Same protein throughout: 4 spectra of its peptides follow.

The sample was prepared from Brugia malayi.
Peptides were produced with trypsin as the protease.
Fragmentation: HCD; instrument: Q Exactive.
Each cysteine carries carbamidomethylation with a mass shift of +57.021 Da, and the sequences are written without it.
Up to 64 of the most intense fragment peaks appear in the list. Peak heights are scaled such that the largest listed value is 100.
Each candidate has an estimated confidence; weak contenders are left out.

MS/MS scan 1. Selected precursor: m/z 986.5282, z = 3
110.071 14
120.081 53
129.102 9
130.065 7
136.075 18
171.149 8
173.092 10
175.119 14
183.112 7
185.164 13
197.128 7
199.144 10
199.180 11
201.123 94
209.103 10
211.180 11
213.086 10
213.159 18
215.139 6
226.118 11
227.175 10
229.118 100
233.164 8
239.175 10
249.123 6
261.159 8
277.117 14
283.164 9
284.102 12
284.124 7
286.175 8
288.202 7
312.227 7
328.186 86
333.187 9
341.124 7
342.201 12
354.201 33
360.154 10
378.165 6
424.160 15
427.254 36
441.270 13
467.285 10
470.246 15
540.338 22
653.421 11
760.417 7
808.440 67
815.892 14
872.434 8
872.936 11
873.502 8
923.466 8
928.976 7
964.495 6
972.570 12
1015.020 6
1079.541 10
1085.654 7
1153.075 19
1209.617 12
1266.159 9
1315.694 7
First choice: DLVVLLFETALLSSGFSLEDPQLHASR (secure, 99%)
Peak identities: b2 229.118; a2 201.123; b3 328.186; y7 808.440; imm. F 120.081; b4 427.254; b5 540.338; y21(2+) 1153.075; int LV 213.159; y4 470.246; imm. H 110.071; y15(2+) 815.892; y1 175.119; int FE 277.117; int LV-28 185.164; y22(2+) 1209.617; int PQ 226.118; y16(2+) iso1 872.936; b6 653.421; int LL-28 199.180; int VV 199.144; int TA 173.092; int DP 213.086; y20(2+) 1079.541; int FET-18 360.154; int LL 227.175; int HA 209.103; y23(2+) 1266.159; y3 333.187; y5-18(2+) 283.164; y16(2+) 872.434; int VV-28 171.149; y8 923.466; int LF-28 233.164; int TAL 286.175; int LF 261.159; y24(2+) 1315.694; y17(2+) 928.976; int LVV 312.227; y18(2+) 964.495; int FE-28 249.123; int FET 378.165; y19(2+) 1015.020

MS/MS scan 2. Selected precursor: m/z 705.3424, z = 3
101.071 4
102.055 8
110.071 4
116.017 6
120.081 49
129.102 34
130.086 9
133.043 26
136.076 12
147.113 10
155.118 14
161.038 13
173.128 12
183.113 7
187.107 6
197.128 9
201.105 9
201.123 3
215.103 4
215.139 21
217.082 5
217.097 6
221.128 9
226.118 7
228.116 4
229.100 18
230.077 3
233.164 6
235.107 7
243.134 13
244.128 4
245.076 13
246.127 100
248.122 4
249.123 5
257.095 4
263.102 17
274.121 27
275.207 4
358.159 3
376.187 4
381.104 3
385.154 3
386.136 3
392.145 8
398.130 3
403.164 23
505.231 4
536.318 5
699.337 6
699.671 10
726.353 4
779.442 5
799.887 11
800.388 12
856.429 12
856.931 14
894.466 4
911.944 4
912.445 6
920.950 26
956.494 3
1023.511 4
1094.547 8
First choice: CLELFDEIAEDKDNFKK (secure, 99%)
Peak identities: a2 246.127; imm. F 120.081; y1-18 129.102; b2 274.121; y15(2+) 920.950; a1 133.043; b3 403.164; int LE-28 215.139; int FD 263.102; y14(2+) iso1 856.931; int LE 243.134; int DE 245.076; y13(2+) iso1 800.388; y14(2+) 856.429; y13(2+) 799.887; y1 147.113; p-17(3+) 699.671; y1-17 130.086; imm. E 102.055; int FDE 392.145; y9 1094.547; int FD-28 235.107; y15-17(2+) 912.445; p-18(3+) 699.337; y4 536.318; int DE-28 217.082; y6 779.442; int ELFD 505.231; y12(2+) 726.353; y15-18(2+) 911.944; y8 1023.511; int LFD 376.187; y7 894.466; int DK 244.128; y2 275.207; int DEI 358.159; int DN 230.077; b3-18 385.154

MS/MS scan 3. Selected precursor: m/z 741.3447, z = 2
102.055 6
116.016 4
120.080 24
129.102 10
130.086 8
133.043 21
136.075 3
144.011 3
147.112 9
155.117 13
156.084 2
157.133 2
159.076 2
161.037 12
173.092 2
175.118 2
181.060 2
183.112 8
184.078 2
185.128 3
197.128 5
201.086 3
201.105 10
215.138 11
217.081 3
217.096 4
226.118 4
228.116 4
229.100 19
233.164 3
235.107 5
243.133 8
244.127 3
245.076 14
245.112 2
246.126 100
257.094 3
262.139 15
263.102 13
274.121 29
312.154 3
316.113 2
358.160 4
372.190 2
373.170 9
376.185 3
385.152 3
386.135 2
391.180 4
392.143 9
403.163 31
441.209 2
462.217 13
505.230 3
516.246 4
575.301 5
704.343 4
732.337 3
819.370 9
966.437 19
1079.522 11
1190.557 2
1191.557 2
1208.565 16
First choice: CLELFDEIAEDK (secure, 99%)
Peak identities: a2 246.126; b3 403.163; b2 274.121; imm. F 120.080; a1 133.043; y8 966.437; y10 1208.565; y2 262.139; int DE 245.076; y4 462.217; int FD 263.102; y9 1079.522; int LE-28 215.138; y1-18 129.102; y1 147.112; y7 819.370; int FDE 392.143; y3-18 373.170; int LE 243.133; y1-17 130.086; imm. E 102.055; int FD-28 235.107; y5 575.301; y3 391.180; b4 516.246; y6 704.343; int DEI 358.160; int AE 201.086; p-18(2+) 732.337; int ELFD 505.230; int LFD 376.185; int DE-28 217.081; y2-18 244.127; int IA 185.128; b3-18 385.152; y2-17 245.112; int AE-28 173.092; y10-18 iso1 1191.557; int IA-28 157.133; y10-18 1190.557; int AED 316.113

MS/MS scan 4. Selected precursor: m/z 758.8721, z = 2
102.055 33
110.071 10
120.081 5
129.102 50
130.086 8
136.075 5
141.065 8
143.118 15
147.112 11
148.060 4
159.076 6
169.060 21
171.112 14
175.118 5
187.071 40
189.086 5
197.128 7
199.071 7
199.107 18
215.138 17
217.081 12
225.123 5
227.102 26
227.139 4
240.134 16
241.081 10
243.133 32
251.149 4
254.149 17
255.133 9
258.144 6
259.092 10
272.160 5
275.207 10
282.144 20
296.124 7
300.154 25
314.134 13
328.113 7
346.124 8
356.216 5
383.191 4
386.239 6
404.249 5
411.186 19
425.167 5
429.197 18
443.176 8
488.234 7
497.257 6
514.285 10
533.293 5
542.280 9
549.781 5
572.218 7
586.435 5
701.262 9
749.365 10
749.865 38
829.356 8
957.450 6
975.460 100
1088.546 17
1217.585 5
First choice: EGLELPESEEEKK (secure, 99%)
Peak identities: y8 975.460; y1-18 129.102; b2 187.071; p-18(2+) 749.865; a1 102.055; int LE 243.133; int PE 227.102; b3 300.154; b2-18 169.060; b3-18 282.144; b4-18 411.186; b4 429.197; int PE-28 199.107; y9 1088.546; int LE-28 215.138; int EK-18 240.134; int GL-28 143.118; int GL 171.112; int PES 314.134; int ES 217.081; y1 147.112; y6 749.365; int EE-18 241.081; a5 514.285; y2 275.207; int EE 259.092; int PESEEE 701.262; b5 542.280; y1-17 130.086; int PESE 443.176; int ESE 346.124; y8(2+) 488.234; int PESEE 572.218; int ESE-18 328.113; int PES-18 296.124; int ES-18 199.071; y8-18 957.450; y3-18 386.239; a2 159.076; int EK 258.144; y4 533.293; y10 1217.585; int ES-28 189.086; a3 272.160; int LEL 356.216; int LE-18 225.123; y3 404.249

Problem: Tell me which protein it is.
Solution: Heat shock protein 90 (bma-hsp-90, A0A0H5S7Y7).

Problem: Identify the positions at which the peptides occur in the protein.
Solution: CLELFDEIAEDK (402-413), CLELFDEIAEDKDNFKK (402-418), EGLELPESEEEKK (529-541), DLVVLLFETALLSSGFSLEDPQLHASR (643-669).

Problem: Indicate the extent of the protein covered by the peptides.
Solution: Out of 717 residues, 57; that is 8%.